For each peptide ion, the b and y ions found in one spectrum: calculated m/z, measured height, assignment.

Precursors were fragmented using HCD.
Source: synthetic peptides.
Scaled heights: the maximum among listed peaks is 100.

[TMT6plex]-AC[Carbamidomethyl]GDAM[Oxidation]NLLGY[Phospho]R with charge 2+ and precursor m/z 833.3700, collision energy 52
175.12 67 y1
301.21 58 b1
418.15 7 y2
461.24 26 b2
475.17 18 y3
518.26 15 b3
588.25 9 y4
633.29 100 b4
701.34 5 y5
704.32 37 b5
815.38 5 y6
851.36 2 b6

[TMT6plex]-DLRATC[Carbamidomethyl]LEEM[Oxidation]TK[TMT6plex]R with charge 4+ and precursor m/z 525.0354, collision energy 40
175.12 30 y1
266.69 28 y2++
307.69 13 b3++
317.22 8 y3++
345.20 100 b1
390.73 2 y4++
393.74 3 b5++
455.25 2 y5++
458.28 10 b2
473.75 20 b6++
519.78 3 y6++
530.29 12 b7++
576.32 3 y7++
584.98 10 y12+++
594.82 28 b8++
659.34 17 b9++
706.86 2 y9++
946.50 2 b6

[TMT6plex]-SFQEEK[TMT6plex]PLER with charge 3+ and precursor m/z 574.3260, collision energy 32
175.12 90 y1
304.16 4 y2
317.20 12 b1
436.28 49 y5++
464.27 10 b2
500.80 33 y6++
514.30 23 y4
565.32 6 y7++
592.33 12 b3
604.34 100 b6++
629.35 6 y8++
652.87 4 b7++
702.89 15 y9++
709.41 20 b8++
721.37 22 b4
773.93 89 b9++
850.41 20 b5
1129.64 2 y7

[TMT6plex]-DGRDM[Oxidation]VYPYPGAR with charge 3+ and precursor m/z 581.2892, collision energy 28
175.12 61 y1
279.66 8 b3++
330.68 14 y6++
337.18 64 b4++
345.20 39 b1
400.23 27 y4
410.69 23 b5++
412.21 19 y7++
460.23 15 b6++
541.76 48 b7++
563.29 12 y5
590.29 8 b8++
660.35 100 y6
671.82 75 b9++
699.34 45 y12++
748.86 27 b11++
784.37 45 b12++
823.41 24 y7
922.48 12 y8

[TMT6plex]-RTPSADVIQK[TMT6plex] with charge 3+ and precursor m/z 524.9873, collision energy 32
193.64 1 b1++
244.16 4 b2++
252.67 2 y2++
309.21 4 y3++
336.21 2 b4++
371.72 2 b5++
376.28 20 y1
429.24 100 b6++
478.77 28 b7++
504.33 43 y2
535.31 22 b8++
599.34 8 b9++
617.42 20 y3
716.49 24 y4
831.51 2 y5
857.47 9 b6
956.54 8 b7
1069.62 3 b8
1086.64 2 y8

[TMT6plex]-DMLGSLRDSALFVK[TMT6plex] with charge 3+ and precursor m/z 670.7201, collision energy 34
311.71 3 y3++
345.20 58 b1
376.28 100 y1
475.34 68 y2
476.24 24 b2
501.78 41 b7++
559.30 95 b8++
582.85 8 y8++
589.32 30 b3
602.81 18 b9++
622.41 91 y3
638.33 23 b10++
646.34 18 b4
682.91 11 y10++
694.87 36 b11++
711.42 30 y11++
733.38 28 b5
735.50 35 y4
767.96 23 y12++
768.41 46 b12++
806.53 18 y5
817.94 32 b13++
833.48 61 y13++
846.46 16 b6
893.57 26 y6
1008.59 16 y7

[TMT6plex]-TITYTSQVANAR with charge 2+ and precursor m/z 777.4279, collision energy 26
175.12 38 y1
246.16 8 y2
331.22 80 b1
431.24 20 y4
444.30 71 b2
530.30 12 y5
545.35 43 b3
658.36 7 y6
708.41 36 b4
745.40 77 y7
809.46 33 b5
846.44 44 y8
1009.51 53 y9
1024.55 27 b7
1110.55 100 y10
1123.62 36 b8
1194.66 24 b9
1223.64 65 y11
1308.70 16 b10
1379.74 24 b11

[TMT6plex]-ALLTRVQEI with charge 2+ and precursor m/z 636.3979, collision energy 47
132.10 16 y1
261.14 1 y2
301.21 72 b1
389.20 3 y3
392.77 16 b5++
414.29 100 b2
442.30 4 b6++
506.33 4 b7++
527.38 79 b3
570.85 1 b8++
628.42 22 b4
644.37 5 y5
745.42 10 y6
858.50 11 y7
971.59 5 y8

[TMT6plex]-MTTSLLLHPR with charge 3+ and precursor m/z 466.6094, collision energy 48
175.12 76 y1
205.12 10 y3++
272.17 100 y2
361.21 58 b1
409.23 28 y3
462.26 47 b2
522.31 35 y4
563.31 45 b3
635.40 20 y5
650.34 61 b4
748.48 3 y6
763.42 10 b5

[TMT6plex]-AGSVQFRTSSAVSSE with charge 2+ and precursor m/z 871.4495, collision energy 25
148.06 8 y1
235.09 11 y2
301.21 30 b1
322.12 13 y3
358.23 8 b2
421.19 6 y4
445.26 16 b3
488.28 14 b7++
538.81 13 b8++
544.33 22 b4
582.32 11 b9++
625.84 9 b10++
661.36 32 b11++
672.39 16 b5
710.89 100 b12++
754.41 53 b13++
797.92 60 b14++
819.46 10 b6
1070.51 8 y10